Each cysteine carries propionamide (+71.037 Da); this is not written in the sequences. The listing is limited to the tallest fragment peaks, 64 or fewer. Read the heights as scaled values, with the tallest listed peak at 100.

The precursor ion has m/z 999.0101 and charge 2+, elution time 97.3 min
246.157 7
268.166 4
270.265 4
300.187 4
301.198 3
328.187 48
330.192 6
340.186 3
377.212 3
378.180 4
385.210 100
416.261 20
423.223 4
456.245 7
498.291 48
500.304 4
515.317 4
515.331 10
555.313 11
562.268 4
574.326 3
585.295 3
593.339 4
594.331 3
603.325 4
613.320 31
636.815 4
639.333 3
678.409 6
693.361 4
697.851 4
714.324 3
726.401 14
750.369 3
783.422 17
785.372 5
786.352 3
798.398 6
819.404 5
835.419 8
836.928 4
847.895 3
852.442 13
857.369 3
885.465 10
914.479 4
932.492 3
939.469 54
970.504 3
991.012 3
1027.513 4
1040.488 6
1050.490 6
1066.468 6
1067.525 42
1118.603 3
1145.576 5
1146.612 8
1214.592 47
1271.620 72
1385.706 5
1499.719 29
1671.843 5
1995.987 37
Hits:
* (+42.01)-SVVGIDLGFQSCYVAVAR (prob. 99%)
Modifications: acetylation on the N-terminus
Elemental formula: C89H141N23O27S
Theoretical neutral mass: 1996.0088 Da
Precursor mass error: -1.6 ppm
Intensity explained: 72%
Source protein: Heat shock 70 kDa protein 4 (HSPA4, P34932)
Observed mass: 1996.006 Da
Order not fixed by the main ion series: S1-V3, C12-Y13, A15-V16, A17-R18
Fragment assignments:
- 246.157: y2
- 416.261: y4
- 515.331: y5
- 852.442: y7
- 939.469: y8
- 1067.525: y9
- 1214.592: y10
- 1271.620: y11
- 1499.719: y13
- 750.369: y13²⁺
- 835.419: y15²⁺
- 328.187: b3
- 385.210: b4
- 498.291: b5
- 613.320: b6
- 726.401: b7
- 783.422: b8
- 1145.576: b11
- 1050.490: y9-NH3
- 798.398: y14-NH3²⁺
- 300.187: a3

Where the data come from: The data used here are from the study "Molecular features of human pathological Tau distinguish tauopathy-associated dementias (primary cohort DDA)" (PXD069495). Species: Homo sapiens. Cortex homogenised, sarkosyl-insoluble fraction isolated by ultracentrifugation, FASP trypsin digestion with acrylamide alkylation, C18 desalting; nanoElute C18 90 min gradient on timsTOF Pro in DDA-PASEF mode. The sample: material: cerebral cortex; clinical group: chronic traumatic encephalopathy; extract: sarkosyl-insoluble fraction. Cleavage enzyme: trypsin. The instrument in this experiment was timsTOF Pro.